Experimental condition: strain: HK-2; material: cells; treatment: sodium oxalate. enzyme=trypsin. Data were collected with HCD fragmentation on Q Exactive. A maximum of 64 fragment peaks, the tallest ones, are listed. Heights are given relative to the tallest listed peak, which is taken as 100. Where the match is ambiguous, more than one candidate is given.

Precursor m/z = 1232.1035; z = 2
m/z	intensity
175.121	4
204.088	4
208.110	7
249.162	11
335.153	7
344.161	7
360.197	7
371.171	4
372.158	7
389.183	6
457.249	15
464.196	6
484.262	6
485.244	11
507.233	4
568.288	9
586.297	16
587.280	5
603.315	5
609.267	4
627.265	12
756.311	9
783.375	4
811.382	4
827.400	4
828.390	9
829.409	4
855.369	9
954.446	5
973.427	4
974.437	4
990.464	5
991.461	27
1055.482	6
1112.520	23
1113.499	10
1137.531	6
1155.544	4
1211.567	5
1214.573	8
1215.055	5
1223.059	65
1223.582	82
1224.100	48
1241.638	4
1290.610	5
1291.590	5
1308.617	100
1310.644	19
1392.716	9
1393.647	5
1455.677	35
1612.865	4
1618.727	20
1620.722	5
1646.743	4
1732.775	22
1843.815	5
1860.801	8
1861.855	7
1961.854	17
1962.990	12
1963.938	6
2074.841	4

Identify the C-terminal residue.
Arginine (R).

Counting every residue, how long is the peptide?
Residue count: 20.

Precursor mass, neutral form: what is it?
By the relation M = (m/z − 1.00728) × 2, M is 2462.192 Da.

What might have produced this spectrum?
QPYITQNYFPVGTVVEYEC[+57.0215]R 0.99

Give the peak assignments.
{"175.121": "y(1)", "335.153": "y(2)", "464.196": "y(3)", "627.265": "y(4)", "756.311": "y(5)", "855.369": "y(6)", "954.446": "y(7)", "1055.482": "y(8)", "1112.520": "y(9)", "1211.567": "y(10)", "1308.617": "y(11)", "1455.677": "y(12)", "1618.727": "y(13)", "1732.775": "y(14)", "389.183": "b(3)", "603.315": "b(5)", "1155.544": "b(9)", "1290.610": "y(11)-H2O", "1291.590": "y(11)-NH3", "1843.815": "y(15)-NH3", "208.110": "b(2)-H2O", "371.171": "b(3)-H2O", "372.158": "b(3)-NH3", "484.262": "b(4)-H2O", "485.244": "b(4)-NH3", "586.297": "b(5)-NH3", "827.400": "b(7)-H2O", "828.390": "b(7)-NH3", "990.464": "b(8)-H2O", "991.461": "b(8)-NH3", "1137.531": "b(9)-H2O", "1223.059": "precursor-H2O++", "1223.582": "precursor-NH3++"}

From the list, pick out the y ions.
y1, y2, y3, y4, y5, y6, y7, y8, y9, y10, y11, y12, y13 and y14.

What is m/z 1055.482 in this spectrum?
The ion at m/z 1055.482 is y(8), corresponding to the last 8 residues (TVVEYECR), charge 1+.

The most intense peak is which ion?
m/z 1308.617 is labelled y(11), which refers to the last 11 residues (PVGTVVEYECR), charge 1+.